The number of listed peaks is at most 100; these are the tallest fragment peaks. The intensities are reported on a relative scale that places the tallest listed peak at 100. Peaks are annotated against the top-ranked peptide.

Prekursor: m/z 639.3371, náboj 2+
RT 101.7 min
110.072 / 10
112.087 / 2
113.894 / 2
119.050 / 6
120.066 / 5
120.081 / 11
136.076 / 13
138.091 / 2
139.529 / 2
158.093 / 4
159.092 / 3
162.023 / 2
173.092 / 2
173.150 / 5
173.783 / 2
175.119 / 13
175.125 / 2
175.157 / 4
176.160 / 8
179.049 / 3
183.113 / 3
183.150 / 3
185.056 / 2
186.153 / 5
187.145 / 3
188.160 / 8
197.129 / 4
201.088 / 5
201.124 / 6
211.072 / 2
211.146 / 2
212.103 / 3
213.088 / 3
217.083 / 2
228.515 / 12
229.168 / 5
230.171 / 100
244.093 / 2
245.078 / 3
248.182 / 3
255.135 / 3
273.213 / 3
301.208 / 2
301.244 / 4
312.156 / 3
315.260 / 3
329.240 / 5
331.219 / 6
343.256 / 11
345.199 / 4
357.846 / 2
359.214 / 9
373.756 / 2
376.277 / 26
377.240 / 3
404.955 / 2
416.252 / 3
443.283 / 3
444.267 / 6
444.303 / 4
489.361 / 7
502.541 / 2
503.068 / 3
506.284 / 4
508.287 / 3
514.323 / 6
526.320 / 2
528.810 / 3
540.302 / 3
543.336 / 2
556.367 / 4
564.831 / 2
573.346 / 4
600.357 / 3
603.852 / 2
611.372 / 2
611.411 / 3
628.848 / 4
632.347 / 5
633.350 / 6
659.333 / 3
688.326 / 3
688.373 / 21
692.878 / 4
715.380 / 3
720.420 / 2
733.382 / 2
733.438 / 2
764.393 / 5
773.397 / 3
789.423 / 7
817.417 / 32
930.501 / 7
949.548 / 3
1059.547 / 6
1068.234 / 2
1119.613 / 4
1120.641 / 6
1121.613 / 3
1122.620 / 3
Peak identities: {"120.07": "y1", "331.22": "b1", "444.30": "b2", "573.35": "b3", "688.37": "b4", "817.42": "b5", "930.50": "b6", "1059.55": "b7", "201.12": "y2-H2O", "789.42": "a5", "230.17": "cleaved tag"}
Ranking:
#1 [TMT6plex]-TLEDELEVT | 0.99
Mods: a TMT 6/10/11-plex tag on the N-terminus
Chemical formula: C52[13C]4H93N10[15N]O22
Calculated monoisotopic mass: 1276.6601 Da
Share of listed intensity explained: 35%
Protein's organism: Saccharomyces cerevisiae
Observed mass: 1276.660 Da
Stretches of unproven order: none

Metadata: The sample originates from Saccharomyces cerevisiae. Experimental condition: strain: BY4743 (diploid); material: isolated nuclei. Cleaved with trypsin. The spectra were recorded on Q Exactive.